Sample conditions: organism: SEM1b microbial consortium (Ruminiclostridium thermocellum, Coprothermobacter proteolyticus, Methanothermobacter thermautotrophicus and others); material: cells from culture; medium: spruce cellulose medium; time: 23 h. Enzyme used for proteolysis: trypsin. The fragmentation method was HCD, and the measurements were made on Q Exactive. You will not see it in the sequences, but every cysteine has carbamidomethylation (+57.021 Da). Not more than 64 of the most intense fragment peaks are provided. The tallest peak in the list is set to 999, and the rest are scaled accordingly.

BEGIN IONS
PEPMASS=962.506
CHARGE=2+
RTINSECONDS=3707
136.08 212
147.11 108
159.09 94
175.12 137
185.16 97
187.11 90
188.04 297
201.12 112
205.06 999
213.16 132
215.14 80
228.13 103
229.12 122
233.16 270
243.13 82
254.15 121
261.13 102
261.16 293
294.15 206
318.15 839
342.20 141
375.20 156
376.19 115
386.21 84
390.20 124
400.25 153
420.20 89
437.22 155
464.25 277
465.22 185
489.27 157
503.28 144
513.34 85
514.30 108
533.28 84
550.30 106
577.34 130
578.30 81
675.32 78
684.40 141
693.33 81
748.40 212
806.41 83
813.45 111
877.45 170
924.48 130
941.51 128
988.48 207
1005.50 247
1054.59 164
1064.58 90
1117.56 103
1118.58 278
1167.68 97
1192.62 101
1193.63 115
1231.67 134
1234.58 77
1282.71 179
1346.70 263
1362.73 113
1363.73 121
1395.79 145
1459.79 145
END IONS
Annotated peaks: 147.11 y1, 201.12 internal LD-CO, 205.06 b2, 228.13 internal NL, 229.12 internal LD, 233.16 internal LF-CO, 254.15 b3-CH4SO, 261.13 internal M[Oxidation]L, 261.16 internal LF, 294.15 y2, 318.15 b3, 342.20 internal LDL, 376.19 internal FLD, 400.25 y4-CH4SO, 437.22 a4, 464.25 y4, 465.22 b4, 489.27 internal LFLD, 513.34 y5-CH4SO, 514.30 b5-CH4SO, 550.30 a5, 577.34 y5, 578.30 b5, 675.32 b6-H2O, 684.40 y7-CH4SO, 693.33 b6, 748.40 y7, 806.41 b7, 813.45 y8-CH4SO, 877.45 y8, 941.51 y9-CH4SO, 988.48 y9-NH3, 1005.50 y9, 1054.59 y10-CH4SO, 1118.58 y10, 1167.68 y11-CH4SO, 1231.67 y11, 1282.71 y12-CH4SO, 1346.70 y12, 1395.79 y13-CH4SO, 1459.79 y13
Best candidate: GM[Oxidation]LFLDLIQEGNLGLM[Oxidation]K
Chance of being right: 99%
Alternatives: -
Mods: oxidation on M2 and oxidation on M16; Formula: C85H142N20O26S2; Monoisotopic mass: 1922.9846 Da; Matched intensity: 74%; Bond coverage: 13 of 16; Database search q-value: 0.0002; Order taken from the database: G1-M2, G11-N12, G14-L15